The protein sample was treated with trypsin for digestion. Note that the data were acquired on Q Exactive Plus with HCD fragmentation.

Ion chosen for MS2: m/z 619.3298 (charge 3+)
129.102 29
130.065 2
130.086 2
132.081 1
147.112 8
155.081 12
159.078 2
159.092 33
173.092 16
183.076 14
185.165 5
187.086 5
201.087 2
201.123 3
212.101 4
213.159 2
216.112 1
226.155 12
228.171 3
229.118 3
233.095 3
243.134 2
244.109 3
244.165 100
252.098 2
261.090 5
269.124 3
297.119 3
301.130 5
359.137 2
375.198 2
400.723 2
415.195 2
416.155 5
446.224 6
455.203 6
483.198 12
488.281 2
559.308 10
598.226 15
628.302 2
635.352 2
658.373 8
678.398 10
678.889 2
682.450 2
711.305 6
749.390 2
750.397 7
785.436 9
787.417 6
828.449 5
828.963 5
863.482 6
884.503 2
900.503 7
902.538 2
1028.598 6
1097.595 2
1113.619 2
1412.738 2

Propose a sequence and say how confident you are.
EAGGWDLVKLEVLSDPK (99%)

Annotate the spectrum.
129.102 -> y_1-18; 130.086 -> y_1-17; 147.112 -> y_1; 159.092 -> immonium W; 173.092 -> a_2; 183.076 -> b_2-18; 185.165 -> int(LV-28); 201.087 -> b_2; 201.123 -> int(LS); 213.159 -> int(LV); 216.112 -> int(GW-28); 226.155 -> y_2-18; 228.171 -> int(VK); 229.118 -> int(DL); 243.134 -> int(LE); 244.109 -> int(GW); 244.165 -> y_2; 297.119 -> b_4-18; 301.130 -> int(GGW); 359.137 -> int(GWD); 415.195 -> int(WDL); 416.155 -> int(GGWD); 446.224 -> y_4; 483.198 -> b_5-18; 559.308 -> y_5; 598.226 -> b_6-18; 658.373 -> y_6; 678.398 -> y_12(2+); 711.305 -> b_7-18; 787.417 -> y_7; 828.449 -> y_15(2+); 900.503 -> y_8; 1028.598 -> y_9
Probable co-eluting peptide: EMILNFIAER, 2+, precursor 618.32. Ions: 261.090 -> b_2; 375.198 -> y_3; 488.281 -> y_4; 635.352 -> y_5; 749.390 -> y_6